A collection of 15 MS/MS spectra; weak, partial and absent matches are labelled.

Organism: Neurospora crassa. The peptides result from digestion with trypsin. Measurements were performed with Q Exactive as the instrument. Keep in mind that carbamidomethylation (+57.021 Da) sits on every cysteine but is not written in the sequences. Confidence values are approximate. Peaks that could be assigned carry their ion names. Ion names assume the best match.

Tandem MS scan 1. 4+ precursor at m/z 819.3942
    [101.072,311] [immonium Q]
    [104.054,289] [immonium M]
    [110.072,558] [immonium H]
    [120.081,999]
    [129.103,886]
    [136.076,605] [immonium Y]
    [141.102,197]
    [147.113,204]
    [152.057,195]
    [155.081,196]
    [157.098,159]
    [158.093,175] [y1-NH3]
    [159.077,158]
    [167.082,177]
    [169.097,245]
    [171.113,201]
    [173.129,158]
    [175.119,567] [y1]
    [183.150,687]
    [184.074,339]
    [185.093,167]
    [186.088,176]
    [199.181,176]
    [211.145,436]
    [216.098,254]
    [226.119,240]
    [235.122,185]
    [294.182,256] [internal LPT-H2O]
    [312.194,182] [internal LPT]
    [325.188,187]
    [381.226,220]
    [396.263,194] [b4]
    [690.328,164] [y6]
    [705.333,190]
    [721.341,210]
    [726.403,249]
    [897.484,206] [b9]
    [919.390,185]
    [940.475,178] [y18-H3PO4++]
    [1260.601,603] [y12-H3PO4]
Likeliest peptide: KPGLPTTMASQNAAGQLLHPGT[Phospho]IYGQGNESR 55% or anything else 45%
Measured neutral mass: 3273.548 Da

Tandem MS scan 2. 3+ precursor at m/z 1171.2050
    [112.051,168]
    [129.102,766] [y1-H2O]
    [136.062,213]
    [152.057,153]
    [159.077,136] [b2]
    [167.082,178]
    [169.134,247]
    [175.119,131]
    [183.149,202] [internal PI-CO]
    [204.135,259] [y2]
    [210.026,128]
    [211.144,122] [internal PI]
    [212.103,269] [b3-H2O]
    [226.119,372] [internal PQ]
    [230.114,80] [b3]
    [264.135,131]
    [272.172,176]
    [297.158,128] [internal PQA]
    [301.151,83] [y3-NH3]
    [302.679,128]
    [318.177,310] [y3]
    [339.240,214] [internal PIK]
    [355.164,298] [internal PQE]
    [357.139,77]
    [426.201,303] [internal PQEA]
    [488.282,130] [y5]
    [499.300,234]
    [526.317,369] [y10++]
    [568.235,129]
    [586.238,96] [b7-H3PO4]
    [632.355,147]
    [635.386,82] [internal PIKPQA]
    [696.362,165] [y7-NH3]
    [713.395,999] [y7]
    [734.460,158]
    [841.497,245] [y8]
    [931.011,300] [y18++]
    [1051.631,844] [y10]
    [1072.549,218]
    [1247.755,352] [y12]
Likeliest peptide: ASATDS[Phospho]ANES[Phospho]ESAAAKPQEASTPVPIKPQAVNGK 20% or ASATDS[Phospho]ANESES[Phospho]AAAKPQEASTPVPIKPQAVNGK 20% or ASATDSANES[Phospho]ES[Phospho]AAAKPQEASTPVPIKPQAVNGK 15% or ASAT[Phospho]DSANES[Phospho]ESAAAKPQEASTPVPIKPQAVNGK 5% or anything else 40%
The fragments leave the site open.
Measured neutral mass: 3510.593 Da

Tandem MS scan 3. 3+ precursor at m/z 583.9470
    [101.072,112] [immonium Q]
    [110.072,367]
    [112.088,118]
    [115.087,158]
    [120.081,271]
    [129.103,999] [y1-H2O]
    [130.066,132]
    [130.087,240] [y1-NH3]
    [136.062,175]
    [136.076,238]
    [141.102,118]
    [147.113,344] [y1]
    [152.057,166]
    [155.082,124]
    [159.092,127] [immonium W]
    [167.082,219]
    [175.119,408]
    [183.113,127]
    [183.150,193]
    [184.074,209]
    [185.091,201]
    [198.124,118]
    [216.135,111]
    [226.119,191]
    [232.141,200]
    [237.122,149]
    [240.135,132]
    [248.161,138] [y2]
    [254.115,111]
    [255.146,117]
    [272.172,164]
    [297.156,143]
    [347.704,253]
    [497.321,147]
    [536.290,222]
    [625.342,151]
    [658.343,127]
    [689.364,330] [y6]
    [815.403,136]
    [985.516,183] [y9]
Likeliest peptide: DGLS[Phospho]PSKPQAPGWTTK 80% or DGLSPS[Phospho]KPQAPGWTTK 10%
The fragments leave the site open.
Protein's organism: Neurospora crassa | Measured neutral mass: 1748.819 Da

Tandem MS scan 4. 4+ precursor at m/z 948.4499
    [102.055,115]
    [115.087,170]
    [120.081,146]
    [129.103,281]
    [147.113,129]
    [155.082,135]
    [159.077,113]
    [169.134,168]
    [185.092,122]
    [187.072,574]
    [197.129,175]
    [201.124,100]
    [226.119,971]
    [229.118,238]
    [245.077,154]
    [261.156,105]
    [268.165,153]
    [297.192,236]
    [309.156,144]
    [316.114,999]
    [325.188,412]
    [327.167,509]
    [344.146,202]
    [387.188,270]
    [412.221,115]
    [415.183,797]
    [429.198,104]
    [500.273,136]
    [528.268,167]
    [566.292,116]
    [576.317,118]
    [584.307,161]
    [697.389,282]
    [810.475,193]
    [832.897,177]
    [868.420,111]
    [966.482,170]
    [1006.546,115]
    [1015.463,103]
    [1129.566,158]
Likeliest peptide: no peptide assigned
Measured neutral mass: 3789.770 Da

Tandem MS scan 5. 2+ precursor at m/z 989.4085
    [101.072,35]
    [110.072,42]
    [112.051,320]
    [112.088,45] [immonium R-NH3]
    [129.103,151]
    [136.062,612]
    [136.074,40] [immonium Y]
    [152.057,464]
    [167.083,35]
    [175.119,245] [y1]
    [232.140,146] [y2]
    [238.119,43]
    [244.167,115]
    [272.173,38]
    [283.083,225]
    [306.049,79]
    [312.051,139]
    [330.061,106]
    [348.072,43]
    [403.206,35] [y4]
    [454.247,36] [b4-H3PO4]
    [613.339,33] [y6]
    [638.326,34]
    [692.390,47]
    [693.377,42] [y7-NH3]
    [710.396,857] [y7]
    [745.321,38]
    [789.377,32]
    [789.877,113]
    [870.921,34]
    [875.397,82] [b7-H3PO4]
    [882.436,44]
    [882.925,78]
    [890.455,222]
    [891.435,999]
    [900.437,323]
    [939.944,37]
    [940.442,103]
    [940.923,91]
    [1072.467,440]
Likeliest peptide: S[Phospho]RVEYEEGGT[Phospho]PPLGNGR 90%
Mods: phosphorylation on S1 and phosphorylation on T10 | Protein's organism: Neurospora crassa | Measured neutral mass: 1976.802 Da

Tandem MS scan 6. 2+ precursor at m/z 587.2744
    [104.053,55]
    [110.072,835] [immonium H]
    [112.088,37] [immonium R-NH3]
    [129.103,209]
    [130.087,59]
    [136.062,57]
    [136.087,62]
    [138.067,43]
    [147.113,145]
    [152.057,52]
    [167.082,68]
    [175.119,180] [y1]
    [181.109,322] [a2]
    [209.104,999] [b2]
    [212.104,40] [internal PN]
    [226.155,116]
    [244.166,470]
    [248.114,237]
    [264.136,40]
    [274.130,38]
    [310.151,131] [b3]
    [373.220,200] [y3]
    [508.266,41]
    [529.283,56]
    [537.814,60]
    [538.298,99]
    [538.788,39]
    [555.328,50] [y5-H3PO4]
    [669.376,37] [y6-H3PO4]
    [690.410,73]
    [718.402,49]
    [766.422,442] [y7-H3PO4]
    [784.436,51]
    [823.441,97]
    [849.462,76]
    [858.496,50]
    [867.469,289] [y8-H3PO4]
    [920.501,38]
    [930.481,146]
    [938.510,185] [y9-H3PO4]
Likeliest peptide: HATPNLS[Phospho]PTR 99%
Mods: phosphorylation on S7 | Protein's organism: Neurospora crassa | Measured neutral mass: 1172.534 Da

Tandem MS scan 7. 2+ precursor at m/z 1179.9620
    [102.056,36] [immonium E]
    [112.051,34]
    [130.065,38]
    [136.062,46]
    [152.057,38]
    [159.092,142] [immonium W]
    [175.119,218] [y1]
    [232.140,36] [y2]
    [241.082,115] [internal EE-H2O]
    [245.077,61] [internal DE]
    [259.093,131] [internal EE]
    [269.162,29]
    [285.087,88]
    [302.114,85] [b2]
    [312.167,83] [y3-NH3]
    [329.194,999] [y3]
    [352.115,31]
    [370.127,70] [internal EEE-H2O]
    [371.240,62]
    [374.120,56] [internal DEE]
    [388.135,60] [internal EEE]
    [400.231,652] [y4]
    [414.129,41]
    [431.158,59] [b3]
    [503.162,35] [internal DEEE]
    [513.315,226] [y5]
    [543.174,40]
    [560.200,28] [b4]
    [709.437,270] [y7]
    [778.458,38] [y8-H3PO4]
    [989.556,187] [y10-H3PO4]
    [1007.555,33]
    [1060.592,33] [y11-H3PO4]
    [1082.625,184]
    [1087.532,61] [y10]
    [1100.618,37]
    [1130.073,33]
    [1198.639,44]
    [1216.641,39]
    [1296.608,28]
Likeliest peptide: WDEEEEES[Phospho]SAPNS[Phospho]PVLAPGR 55% or WDEEEEESS[Phospho]APNS[Phospho]PVLAPGR 40%
The fragments leave the site open.
Protein's organism: Neurospora crassa | Measured neutral mass: 2357.909 Da

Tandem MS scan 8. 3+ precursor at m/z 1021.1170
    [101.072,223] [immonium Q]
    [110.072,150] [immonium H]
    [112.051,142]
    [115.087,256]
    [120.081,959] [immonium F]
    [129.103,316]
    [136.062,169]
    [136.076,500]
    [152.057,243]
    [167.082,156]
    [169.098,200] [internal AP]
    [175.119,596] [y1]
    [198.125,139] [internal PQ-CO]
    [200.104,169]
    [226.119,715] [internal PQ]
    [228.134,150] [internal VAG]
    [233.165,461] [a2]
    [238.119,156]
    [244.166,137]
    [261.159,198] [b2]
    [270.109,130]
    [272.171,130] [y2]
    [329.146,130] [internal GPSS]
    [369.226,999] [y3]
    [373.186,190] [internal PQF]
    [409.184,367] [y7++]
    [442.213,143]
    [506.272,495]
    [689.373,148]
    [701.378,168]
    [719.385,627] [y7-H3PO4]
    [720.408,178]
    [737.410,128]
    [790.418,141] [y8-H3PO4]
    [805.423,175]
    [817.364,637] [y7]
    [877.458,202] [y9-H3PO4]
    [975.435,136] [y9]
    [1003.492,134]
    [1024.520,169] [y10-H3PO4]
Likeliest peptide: FLGDQGDSDHVAGGPSSSPQFSAPPSS[Phospho]PPR 70% or FLGDQGDSDHVAGGPSSSPQFSAPPS[Phospho]SPPR 20%
The fragments leave the site open.
Protein's organism: Neurospora crassa | Measured neutral mass: 3060.329 Da

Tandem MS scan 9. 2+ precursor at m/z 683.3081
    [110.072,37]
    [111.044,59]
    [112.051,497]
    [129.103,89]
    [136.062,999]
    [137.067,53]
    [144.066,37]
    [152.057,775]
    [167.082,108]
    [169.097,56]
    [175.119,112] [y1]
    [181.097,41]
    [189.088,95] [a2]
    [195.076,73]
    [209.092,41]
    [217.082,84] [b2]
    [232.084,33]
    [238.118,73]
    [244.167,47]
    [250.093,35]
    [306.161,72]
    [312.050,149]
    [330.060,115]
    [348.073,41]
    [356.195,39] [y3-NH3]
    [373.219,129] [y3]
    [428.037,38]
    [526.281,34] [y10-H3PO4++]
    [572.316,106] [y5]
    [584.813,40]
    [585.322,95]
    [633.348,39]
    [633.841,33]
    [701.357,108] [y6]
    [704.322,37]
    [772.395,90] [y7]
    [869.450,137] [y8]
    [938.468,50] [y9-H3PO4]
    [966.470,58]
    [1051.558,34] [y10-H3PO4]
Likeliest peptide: DTLS[Phospho]PAEAQPTR 99%
Mods: phosphorylation on S4 | Protein's organism: Neurospora crassa | Measured neutral mass: 1364.602 Da

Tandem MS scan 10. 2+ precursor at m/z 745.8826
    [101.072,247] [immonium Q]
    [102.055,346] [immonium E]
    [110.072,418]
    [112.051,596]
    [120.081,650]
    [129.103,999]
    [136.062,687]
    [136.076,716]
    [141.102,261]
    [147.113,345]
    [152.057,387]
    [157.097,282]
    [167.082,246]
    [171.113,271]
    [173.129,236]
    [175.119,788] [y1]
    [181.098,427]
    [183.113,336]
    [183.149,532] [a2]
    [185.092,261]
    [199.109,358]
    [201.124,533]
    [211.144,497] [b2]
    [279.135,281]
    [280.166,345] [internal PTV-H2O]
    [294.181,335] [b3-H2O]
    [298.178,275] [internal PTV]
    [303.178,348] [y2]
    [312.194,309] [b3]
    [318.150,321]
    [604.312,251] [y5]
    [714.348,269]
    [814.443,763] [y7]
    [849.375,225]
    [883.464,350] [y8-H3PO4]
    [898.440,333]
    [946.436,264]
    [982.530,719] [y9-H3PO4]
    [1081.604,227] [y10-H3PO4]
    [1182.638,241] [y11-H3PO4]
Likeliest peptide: LPTVVS[Phospho]PITAEQR 99%
Mods: phosphorylation on S6 | Protein's organism: Neurospora crassa | Measured neutral mass: 1489.751 Da

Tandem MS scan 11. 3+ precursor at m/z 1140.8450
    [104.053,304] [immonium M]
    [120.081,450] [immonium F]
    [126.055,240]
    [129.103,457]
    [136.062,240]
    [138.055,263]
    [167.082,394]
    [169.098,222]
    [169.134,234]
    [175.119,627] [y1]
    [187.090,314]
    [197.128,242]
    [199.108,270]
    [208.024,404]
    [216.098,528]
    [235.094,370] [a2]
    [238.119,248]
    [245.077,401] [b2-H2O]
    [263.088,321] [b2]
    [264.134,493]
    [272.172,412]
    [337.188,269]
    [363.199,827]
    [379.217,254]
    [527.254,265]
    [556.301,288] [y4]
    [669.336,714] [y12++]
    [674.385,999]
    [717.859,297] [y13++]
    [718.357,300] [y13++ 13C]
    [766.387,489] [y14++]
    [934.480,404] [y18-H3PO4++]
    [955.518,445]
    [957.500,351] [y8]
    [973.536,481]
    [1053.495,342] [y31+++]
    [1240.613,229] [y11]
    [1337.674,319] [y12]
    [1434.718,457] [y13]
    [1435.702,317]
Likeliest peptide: MMSQSSEASTSSVAAPVAS[Phospho]PPPPADVSTNPFHR 90%
Mods: phosphorylation on S19 | Protein's organism: Neurospora crassa | Measured neutral mass: 3419.513 Da

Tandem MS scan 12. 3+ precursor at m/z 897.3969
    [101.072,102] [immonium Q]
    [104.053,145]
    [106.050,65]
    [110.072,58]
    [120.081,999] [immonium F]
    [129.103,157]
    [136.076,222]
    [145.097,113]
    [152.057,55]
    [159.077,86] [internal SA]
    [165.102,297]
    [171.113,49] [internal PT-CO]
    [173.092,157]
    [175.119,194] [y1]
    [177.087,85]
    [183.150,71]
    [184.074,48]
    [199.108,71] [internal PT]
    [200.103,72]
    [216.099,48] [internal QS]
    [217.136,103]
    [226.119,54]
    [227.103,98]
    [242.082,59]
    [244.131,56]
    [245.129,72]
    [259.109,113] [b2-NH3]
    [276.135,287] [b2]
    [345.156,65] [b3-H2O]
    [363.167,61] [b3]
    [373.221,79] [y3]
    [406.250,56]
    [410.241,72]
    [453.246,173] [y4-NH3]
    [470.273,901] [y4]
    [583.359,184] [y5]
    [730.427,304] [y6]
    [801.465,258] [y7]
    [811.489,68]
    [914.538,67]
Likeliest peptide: FQSAGQSKAS[Phospho]DDDDDELAFLPPTR 45% or FQSAGQS[Phospho]KASDDDDDELAFLPPTR 40% or FQS[Phospho]AGQSKASDDDDDELAFLPPTR 5%
The fragments leave the site open.
Protein's organism: Neurospora crassa | Measured neutral mass: 2689.169 Da

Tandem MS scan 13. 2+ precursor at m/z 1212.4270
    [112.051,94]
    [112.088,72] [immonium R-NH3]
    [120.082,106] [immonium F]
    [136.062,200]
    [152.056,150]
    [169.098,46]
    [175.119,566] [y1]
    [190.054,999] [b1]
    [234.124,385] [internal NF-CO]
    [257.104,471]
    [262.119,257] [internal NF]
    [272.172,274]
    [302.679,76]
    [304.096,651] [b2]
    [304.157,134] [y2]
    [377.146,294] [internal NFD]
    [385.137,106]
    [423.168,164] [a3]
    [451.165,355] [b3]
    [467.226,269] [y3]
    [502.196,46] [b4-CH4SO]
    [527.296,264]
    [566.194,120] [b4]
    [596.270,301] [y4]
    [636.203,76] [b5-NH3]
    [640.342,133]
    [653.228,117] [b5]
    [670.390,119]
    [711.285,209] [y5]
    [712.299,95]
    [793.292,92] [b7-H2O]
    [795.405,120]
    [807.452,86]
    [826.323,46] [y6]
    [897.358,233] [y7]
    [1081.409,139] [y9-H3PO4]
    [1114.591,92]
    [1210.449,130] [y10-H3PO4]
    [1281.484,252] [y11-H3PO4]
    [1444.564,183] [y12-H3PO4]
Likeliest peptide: [Acetyl]-M[Oxidation]NFDSGTAYAES[Phospho]DADDEYER 99%
Mods: acetylation on the N-terminus, oxidation on M1 and phosphorylation on S12 | Protein's organism: Neurospora crassa | Measured neutral mass: 2422.839 Da

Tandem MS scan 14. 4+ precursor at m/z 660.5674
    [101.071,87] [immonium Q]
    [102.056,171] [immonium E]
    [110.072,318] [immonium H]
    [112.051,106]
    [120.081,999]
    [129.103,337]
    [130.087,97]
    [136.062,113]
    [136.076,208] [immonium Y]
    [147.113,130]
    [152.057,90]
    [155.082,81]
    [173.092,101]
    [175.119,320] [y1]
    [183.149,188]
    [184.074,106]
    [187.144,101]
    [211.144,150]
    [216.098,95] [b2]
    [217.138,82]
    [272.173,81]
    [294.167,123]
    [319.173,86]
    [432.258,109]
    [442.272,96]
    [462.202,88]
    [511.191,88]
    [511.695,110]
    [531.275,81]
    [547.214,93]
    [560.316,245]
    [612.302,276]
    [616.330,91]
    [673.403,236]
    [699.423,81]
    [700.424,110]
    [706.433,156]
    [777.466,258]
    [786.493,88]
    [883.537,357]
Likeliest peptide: SQSQQGENQELVLSDHY[Phospho]ISLKR 30% or SQS[Phospho]QQGENQELVLSDHYISLKR 10% or SQSQQGENQELVLSDHYIS[Phospho]LKR 10% or SQSQQGENQELVLS[Phospho]DHYISLKR 10% or anything else 40%
The fragments leave the site open.
Measured neutral mass: 2638.240 Da

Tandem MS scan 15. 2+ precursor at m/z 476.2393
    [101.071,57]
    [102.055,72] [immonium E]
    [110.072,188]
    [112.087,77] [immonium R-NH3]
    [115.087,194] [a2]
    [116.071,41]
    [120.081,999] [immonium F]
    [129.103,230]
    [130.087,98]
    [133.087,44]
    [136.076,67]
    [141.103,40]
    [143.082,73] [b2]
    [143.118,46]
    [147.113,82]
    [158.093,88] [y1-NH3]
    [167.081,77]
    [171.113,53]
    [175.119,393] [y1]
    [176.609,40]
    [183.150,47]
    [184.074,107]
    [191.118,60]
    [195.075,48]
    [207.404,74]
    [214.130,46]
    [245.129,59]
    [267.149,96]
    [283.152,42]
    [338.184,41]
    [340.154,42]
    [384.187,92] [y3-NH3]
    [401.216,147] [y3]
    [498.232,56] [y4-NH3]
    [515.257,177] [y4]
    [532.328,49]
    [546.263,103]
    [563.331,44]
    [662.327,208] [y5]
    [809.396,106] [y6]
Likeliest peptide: AAFFNPER 99%
Mods: none | Protein's organism: Neurospora crassa | Measured neutral mass: 950.464 Da